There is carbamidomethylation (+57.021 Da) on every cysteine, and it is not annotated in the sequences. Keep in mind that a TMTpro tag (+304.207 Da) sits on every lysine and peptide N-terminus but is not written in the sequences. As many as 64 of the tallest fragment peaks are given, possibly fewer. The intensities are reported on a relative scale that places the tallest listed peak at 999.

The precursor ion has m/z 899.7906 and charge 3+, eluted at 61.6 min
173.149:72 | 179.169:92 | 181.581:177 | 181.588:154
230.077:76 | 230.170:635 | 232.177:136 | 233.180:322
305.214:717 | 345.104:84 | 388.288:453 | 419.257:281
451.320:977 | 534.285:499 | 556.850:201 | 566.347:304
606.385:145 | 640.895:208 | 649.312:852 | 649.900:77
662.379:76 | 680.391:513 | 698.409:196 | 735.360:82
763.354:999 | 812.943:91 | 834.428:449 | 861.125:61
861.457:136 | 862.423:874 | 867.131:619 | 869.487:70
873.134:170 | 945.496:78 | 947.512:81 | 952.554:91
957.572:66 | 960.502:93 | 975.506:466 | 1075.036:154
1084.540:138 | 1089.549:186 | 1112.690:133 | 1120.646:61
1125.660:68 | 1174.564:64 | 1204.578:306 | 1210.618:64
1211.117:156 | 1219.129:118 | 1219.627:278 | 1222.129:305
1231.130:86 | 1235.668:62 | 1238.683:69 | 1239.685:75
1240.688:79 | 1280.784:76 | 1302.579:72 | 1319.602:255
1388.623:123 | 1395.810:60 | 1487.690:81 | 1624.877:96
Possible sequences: {"NDDNVINDDS(+79.97)VKNDK": 0.99}
Explained intensity: 71%
Source protein: Probable cytosolic iron-sulfur protein assembly protein CIAO1 homolog (PF3D7_1209400, Q8I5V5)
Taxon: Plasmodium falciparum
Peak assignments: [(230.08, "int. DN"), (305.21, "intact tag"), (345.10, "int. DDN"), (419.26, "b1"), (451.32, "y1"), (534.29, "b2"), (556.85, "y4 2+"), (566.35, "y2"), (606.39, "y5 2+"), (640.90, "y6-H3PO4 2+"), (649.31, "b3"), (662.38, "y3-H2O"), (680.39, "y3"), (698.41, "y7-H3PO4 2+"), (735.36, "a4"), (763.35, "b4"), (812.94, "y9-H3PO4 2+"), (834.43, "a5"), (862.42, "b5"), (867.13, "precursor-H3PO4 3+"), (869.49, "y10-H3PO4 2+"), (947.51, "a6"), (960.50, "b12-H3PO4 2+"), (975.51, "b6"), (1075.04, "b14-H3PO4 2+"), (1089.55, "b7"), (1112.69, "y4"), (1204.58, "b8"), (1280.78, "y6-H3PO4"), (1302.58, "b9-NH3"), (1319.60, "b9"), (1388.62, "b10-H3PO4"), (1395.81, "y7-H3PO4"), (1487.69, "b11-H3PO4"), (1624.88, "y9-H3PO4")]

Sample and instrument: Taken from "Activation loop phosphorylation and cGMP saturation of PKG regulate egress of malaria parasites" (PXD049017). Organism of origin: Plasmodium falciparum 3D7. The protease here was trypsin. Data were collected with HCD fragmentation on Orbitrap Eclipse.